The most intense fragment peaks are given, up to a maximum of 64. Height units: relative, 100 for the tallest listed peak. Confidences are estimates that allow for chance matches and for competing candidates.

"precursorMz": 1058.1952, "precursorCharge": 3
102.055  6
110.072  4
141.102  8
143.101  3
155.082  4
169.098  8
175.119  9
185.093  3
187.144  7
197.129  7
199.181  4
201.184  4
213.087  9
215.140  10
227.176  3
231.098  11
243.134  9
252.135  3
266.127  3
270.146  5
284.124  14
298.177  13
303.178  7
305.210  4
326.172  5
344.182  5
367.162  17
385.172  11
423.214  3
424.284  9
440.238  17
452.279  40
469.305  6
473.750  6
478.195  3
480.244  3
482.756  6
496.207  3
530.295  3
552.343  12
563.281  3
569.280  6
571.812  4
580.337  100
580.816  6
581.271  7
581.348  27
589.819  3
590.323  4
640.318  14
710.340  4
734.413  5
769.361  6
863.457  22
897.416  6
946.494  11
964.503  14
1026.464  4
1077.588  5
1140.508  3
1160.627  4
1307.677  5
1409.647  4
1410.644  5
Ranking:
* [iTRAQ8plex]-FQPGETLTEILETPATNEQEAEHQR (very strong, 99%)
PTMs: an iTRAQ 8-plex tag on the N-terminus
Molecular formula: C129[13C]7H214N37[15N]O49
Theoretical neutral mass: 3171.5627 Da
Error: +0.3 ppm
Bond coverage: 17 of 24
From protein: IQ motif containing GTPase activating protein 1 (Iqgap1, A0A8I6AJK7)
Location: 1517-1541
Order not fixed by the main ion series: P3-G4, T8-E9, I10-T13, P14-T16
Peak identities: 175.12: y1+ +R, 303.18: y2+ +Q, 440.24: y3+ +H, 569.28: y4+ +E, 640.32: y5+ +A, 769.36: y6+ +E, 897.42: y7+ +Q, 1026.46: y8+ +E, 1140.51: y9+ +N, 1409.65: y12+ +PAT, 452.28: b1+ +[iTRAQ8plex]-F, 580.34: b2+ +Q, 734.41: b4+ +PG, 863.46: b5+ +E, 964.50: b6+ +T, 1077.59: b7+ +L, 1307.68: b9+ +TE, 423.21: y3-NH3+, 946.49: b6-H2O+, 1160.63: b8-H2O+, 424.28: a1+, 552.34: a2+, 141.10: internal PA-CO, 155.08: internal PG, 169.10: internal PA, 187.14: internal TL-CO, 197.13: internal TL-H2O, 199.18: internal IL-CO, 213.09: internal ET-H2O, 215.14: internal TL, 227.18: internal IL, 231.10: internal ET, 243.13: internal EI, 252.14: internal TPA-H2O, 266.13: internal HQ, 270.15: internal TPA, 284.12: internal PGE, 326.17: internal ETL-H2O, 344.18: internal ETL, 385.17: internal PGET, 102.06: Imm-E, 110.07: Imm-H, 305.21: intact tag, 581.35: b2+ iso1, 1410.64: y12+ iso1

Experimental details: The biological material was derived from Rattus rattus. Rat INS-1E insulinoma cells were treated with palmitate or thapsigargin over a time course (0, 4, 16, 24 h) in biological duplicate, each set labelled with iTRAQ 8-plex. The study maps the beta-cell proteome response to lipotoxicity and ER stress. Sample conditions: material: INS-1E insulinoma cells; strain: INS-1E. The digest was prepared with trypsin. Spectra from LTQ Orbitrap Velos, fragmentation method HCD.